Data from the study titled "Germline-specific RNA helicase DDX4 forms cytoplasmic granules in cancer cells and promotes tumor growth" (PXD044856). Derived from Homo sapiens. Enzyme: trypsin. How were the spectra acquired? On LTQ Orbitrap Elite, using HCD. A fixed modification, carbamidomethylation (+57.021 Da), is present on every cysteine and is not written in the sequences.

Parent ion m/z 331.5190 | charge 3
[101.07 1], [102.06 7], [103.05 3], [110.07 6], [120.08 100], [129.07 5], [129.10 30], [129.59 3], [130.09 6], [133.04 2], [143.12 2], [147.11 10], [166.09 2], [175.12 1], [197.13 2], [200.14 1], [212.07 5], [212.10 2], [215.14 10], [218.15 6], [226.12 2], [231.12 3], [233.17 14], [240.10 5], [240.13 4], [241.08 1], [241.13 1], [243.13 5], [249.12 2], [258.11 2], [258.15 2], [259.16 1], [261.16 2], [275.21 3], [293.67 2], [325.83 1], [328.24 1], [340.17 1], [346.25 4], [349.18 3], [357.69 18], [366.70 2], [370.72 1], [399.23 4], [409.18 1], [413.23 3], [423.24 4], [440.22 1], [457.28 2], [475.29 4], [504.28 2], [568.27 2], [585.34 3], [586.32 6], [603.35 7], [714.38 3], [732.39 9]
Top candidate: FIEQEKAK (almost certain)
Modifications: none | Elemental formula: C45H73N11O14 | Calculated monoisotopic mass: 991.5338 Da | Share of listed intensity explained: 81% | Backbone bonds with an ion: 7 of 7 | Taxon: Homo sapiens | Measured neutral mass: 991.535 Da | Order not shown by the fragments: none
Peaks accounted for: 101.07: immonium Q | 102.06: immonium E | 120.08: immonium F | 129.10: y1-18 | 130.09: y1-17 | 147.11: y1 | 200.14: y2-18 | 215.14: internal IE-28 | 218.15: y2 | 233.17: a2 | 240.10: internal EQ-18 | 240.13: internal EK-18 | 243.13: internal IE | 258.11: internal EQ | 258.15: internal EK | 261.16: b2 | 293.67: y5-17^2 | 328.24: y3-18 | 346.25: y3 | 357.69: y6-18^2 | 366.70: y6^2 | 423.24: y7^2 | 457.28: y4-18 | 475.29: y4 | 585.34: y5-18 | 586.32: y5-17 | 603.35: y5 | 714.38: y6-18 | 732.39: y6